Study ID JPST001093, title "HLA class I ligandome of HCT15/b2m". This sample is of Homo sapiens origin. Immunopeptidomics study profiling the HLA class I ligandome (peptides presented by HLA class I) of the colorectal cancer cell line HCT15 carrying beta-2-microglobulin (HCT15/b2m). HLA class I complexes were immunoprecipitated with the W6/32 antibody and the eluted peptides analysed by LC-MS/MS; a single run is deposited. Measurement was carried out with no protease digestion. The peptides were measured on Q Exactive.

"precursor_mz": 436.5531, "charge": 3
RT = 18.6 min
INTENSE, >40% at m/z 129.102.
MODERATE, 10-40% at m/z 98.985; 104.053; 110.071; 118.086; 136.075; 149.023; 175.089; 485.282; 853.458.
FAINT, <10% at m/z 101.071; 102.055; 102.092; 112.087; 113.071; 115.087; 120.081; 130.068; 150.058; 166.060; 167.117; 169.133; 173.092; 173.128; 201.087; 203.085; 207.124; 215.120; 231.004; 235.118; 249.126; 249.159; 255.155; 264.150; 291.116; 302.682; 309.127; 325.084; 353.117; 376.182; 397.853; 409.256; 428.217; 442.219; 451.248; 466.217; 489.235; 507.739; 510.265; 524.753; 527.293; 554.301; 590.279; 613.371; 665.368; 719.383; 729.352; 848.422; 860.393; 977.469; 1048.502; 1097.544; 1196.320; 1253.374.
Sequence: KMAEEDRKAMV
Confidence in the match: 0.99
Formula: C53H94N16O18S2; Cleavages seen: 9 of 10; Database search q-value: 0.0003; Species: Homo sapiens; Precursor neutral mass: 1306.637 Da; Residues the ladder does not order: K8-A9
Annotated peaks: imm E 102.055, imm M 104.053, imm R-NH3 112.087, y1 118.086, y2 249.126, y5^2+ 302.682, b4-H2O 442.219, y8^2+ 489.235, y9^2+ 524.753, y10^2+ 590.279, y6 719.383, y7 848.422, b7 860.393, y8 977.469, y9 1048.502